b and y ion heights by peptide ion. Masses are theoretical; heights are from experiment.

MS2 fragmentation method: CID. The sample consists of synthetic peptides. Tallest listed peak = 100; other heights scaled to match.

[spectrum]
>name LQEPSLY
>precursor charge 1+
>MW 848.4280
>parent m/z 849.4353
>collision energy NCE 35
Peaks
295.1652|6 "y(2)+"
371.1925|4 "b(3)+"
382.1973|2 "y(3)+"
479.2500|100 "y(4)+"
555.2773|4 "b(5)+"
608.2926|25 "y(5)+"
668.3614|100 "b(6)+"
736.3512|1 "y(6)+"

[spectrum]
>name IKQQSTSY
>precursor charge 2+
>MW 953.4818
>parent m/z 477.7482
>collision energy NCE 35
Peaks
182.0812|78 "y(1)+"
242.1863|58 "b(2)+"
269.1132|94 "y(2)+"
370.1609|63 "y(3)+"
387.2112|14 "b(7)++"
421.2061|22 "y(7)++"
457.1929|86 "y(4)+"
498.3035|91 "b(4)+"
585.2515|48 "y(5)+"
686.3832|65 "b(6)+"
713.3101|100 "y(6)+"
773.4152|94 "b(7)+"
841.4050|37 "y(7)+"

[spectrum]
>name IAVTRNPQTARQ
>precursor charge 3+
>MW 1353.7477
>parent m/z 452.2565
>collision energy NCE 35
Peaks
147.0764|2 "y(1)+"
185.1284|17 "b(2)+"
284.1969|4 "b(3)+"
328.1979|2 "b(6)++"
350.6905|16 "y(6)++"
374.2146|4 "y(3)+"
376.7243|2 "b(7)++"
385.2445|11 "b(4)+"
407.7119|4 "y(7)++"
440.7536|26 "b(8)++"
475.2623|8 "y(4)+"
485.7625|7 "y(8)++"
491.2774|3 "b(9)++"
526.7960|11 "b(10)++"
536.2863|33 "y(9)++"
541.3456|6 "b(5)+"
585.8206|100 "y(10)++"
603.3209|2 "y(5)+"
604.8466|4 "b(11)++"
621.3391|38 "y(11)++"
655.3886|5 "b(6)+"
700.3737|1 "y(6)+"

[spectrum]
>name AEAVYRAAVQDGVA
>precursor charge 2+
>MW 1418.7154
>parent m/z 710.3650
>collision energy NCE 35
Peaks
272.1241|2 "b(3)+"
371.1925|1 "b(4)+"
489.2303|8 "y(5)+"
530.2827|1 "b(10)++"
534.2559|2 "b(5)+"
587.7962|2 "b(11)++"
588.2988|6 "y(6)+"
616.3069|32 "b(12)++"
659.3359|1 "y(7)+"
665.8411|100 "b(13)++"
690.3569|4 "b(6)+"
761.3940|3 "b(7)+"
832.4312|11 "b(8)+"
886.4741|2 "y(9)+"
931.4996|21 "b(9)+"
1049.5375|2 "y(10)+"
1059.5582|7 "b(10)+"
1174.5851|2 "b(11)+"
1231.6066|4 "b(12)+"

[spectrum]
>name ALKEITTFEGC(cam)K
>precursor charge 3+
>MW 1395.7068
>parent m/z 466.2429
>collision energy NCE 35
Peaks
185.1284|9 "b(2)+"
320.6416|73 "y(5)++"
328.7025|36 "b(6)++"
364.1649|82 "y(3)+"
371.1654|100 "y(6)++"
379.2263|18 "b(7)++"
421.6893|27 "y(7)++"
452.7606|45 "b(8)++"
493.2075|100 "y(4)+"
517.2819|82 "b(9)++"
555.3501|27 "b(5)+"
606.8001|82 "y(10)++"
640.2759|82 "y(5)+"
656.3978|45 "b(6)+"
741.3236|36 "y(6)+"
757.4454|36 "b(7)+"

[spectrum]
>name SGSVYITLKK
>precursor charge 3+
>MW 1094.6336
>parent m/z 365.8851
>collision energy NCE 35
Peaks
145.0608|22 "b(2)+"
232.0928|5 "b(3)+"
245.1734|5 "y(4)++"
301.7154|3 "y(5)++"
331.1612|5 "b(4)+"
383.2471|32 "y(6)++"
388.2918|5 "y(3)+"
432.7813|30 "y(7)++"
476.2973|100 "y(8)++"
489.3395|16 "y(4)+"
494.2245|5 "b(5)+"
504.8080|41 "y(9)++"
602.4236|3 "y(5)+"
765.4869|3 "y(6)+"

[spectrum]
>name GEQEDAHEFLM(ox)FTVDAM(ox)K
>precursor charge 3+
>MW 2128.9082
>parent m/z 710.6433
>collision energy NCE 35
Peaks
240.6098|2 "y(4)++"
294.1482|4 "y(2)+"
315.1299|1 "b(3)+"
365.1853|9 "y(3)+"
414.2020|6 "y(7)++"
444.1725|5 "b(4)+"
448.6727|1 "b(8)++"
480.2122|45 "y(4)+"
487.7197|23 "y(8)++"
522.2068|11 "b(9)++"
544.2618|13 "y(9)++"
559.1995|6 "b(5)+"
579.2807|100 "y(5)+"
617.7960|5 "y(10)++"
630.2366|8 "b(6)+"
652.2666|74 "b(11)++"
680.3284|57 "y(6)+"
682.3173|42 "y(11)++"
725.8008|29 "b(12)++"
750.8467|4 "y(12)++"
767.2955|53 "b(7)+"
776.3246|87 "b(13)++"
786.3653|4 "y(13)++"
825.8589|8 "b(14)++"
827.3968|56 "y(7)+"
843.8787|8 "y(14)++"
883.3723|11 "b(15)++"
896.3381|3 "b(8)+"
908.4000|18 "y(15)++"
918.8909|6 "b(16)++"
972.4293|22 "y(16)++"
974.4322|22 "y(8)+"
992.4086|16 "b(17)++"
1043.4065|26 "b(9)+"
1087.5162|6 "y(9)+"
1156.4906|29 "b(10)+"
1303.5260|5 "b(11)+"
1450.5944|1 "b(12)+"

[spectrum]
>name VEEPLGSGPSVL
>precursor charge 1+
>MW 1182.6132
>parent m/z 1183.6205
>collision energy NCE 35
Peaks
415.2551|3 "y(4)+"
472.2766|3 "y(5)+"
559.3086|5 "y(6)+"
568.2977|2 "b(5)+"
616.3301|16 "y(7)+"
625.3192|3 "b(6)+"
712.3512|17 "b(7)+"
729.4141|1 "y(8)+"
769.3727|16 "b(8)+"
826.4669|86 "y(9)+"
866.4254|2 "b(9)+"
953.4575|7 "b(10)+"
955.5095|20 "y(10)+"
1052.5259|100 "b(11)+"

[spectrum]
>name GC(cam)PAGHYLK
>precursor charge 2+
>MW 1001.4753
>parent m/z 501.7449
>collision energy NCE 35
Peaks
218.0594|18 "b(2)+"
386.1493|3 "b(4)+"
393.2189|91 "y(7)++"
423.2602|2 "y(3)+"
473.2342|1 "y(8)++"
560.3191|1 "y(4)+"
580.2296|1 "b(6)+"
617.3406|8 "y(5)+"
688.3777|4 "y(6)+"
743.2930|2 "b(7)+"
785.4304|100 "y(7)+"
856.3770|4 "b(8)+"

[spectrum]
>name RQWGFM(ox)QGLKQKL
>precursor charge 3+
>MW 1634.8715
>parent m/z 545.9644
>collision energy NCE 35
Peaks
260.1969|8 "y(2)+"
285.1670|8 "b(2)+"
338.1717|4 "b(5)++"
343.7316|8 "y(6)++"
388.2554|8 "y(3)+"
407.7609|4 "y(7)++"
411.6894|25 "b(6)++"
471.2463|12 "b(3)+"
475.7187|17 "b(7)++"
481.2786|46 "y(8)++"
504.2294|17 "b(8)++"
516.3504|21 "y(4)+"
528.2678|33 "b(4)+"
629.4344|8 "y(5)+"
675.3362|58 "b(5)+"
676.3632|29 "y(11)++"
686.4559|25 "y(6)+"
688.8483|58 "b(11)++"
740.3925|4 "y(12)++"
752.8957|100 "b(12)++"
814.5145|8 "y(7)+"
822.3716|12 "b(6)+"
1120.5356|8 "b(9)+"